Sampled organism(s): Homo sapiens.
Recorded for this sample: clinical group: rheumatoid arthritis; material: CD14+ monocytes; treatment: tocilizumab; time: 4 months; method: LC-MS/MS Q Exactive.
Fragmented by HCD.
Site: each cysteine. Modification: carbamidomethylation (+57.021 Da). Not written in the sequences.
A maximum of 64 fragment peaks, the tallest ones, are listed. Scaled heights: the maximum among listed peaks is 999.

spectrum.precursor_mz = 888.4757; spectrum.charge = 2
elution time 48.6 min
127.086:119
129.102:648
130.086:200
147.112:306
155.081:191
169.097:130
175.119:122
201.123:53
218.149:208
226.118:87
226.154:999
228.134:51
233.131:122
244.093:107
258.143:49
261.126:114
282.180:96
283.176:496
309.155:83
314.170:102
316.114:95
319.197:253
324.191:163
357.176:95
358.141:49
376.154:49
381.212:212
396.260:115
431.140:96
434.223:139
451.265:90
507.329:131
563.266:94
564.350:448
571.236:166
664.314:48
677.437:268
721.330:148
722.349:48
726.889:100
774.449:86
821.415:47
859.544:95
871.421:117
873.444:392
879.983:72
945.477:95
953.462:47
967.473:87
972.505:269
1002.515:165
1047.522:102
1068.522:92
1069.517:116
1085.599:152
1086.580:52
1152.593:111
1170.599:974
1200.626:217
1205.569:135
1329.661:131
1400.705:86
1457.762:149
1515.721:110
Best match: [Gln->pyro-Glu]-QVLGPKPALPAGTEDTAK, very high
Mods: cyclisation to pyroglutamate on the N-terminus | Chemical formula: C79H130N20O26 | Calculated monoisotopic mass: 1774.9465 Da | Intensity explained: 48% | Bonds covered: 11 of 17 | Source protein: Gelsolin (GSN, P06396) | Residues: 272-289 | Organism: Homo sapiens | Neutral mass: 1774.937 Da
Identified fragments: y1 147.112 | y2 218.149 | y3 319.197 | y4 434.223 | y5 563.266 | y6 664.314 | y7 721.330 | y10 1002.515 | y12 1170.599 | y15 2+ 726.889 | b3 324.191 | b4 381.212 | b8 774.449 | b15 1457.762 | y1-H2O 129.102 | y1-NH3 130.086 | y2-NH3 201.123 | y9-H2O 871.421 | y12-H2O 1152.593 | internal-PAG 226.118 | internal-PAL 282.180 | internal-GPK 283.176 | internal-LGPK 396.260 | internal-PKPAL 507.329 | internal-PAGTED 571.236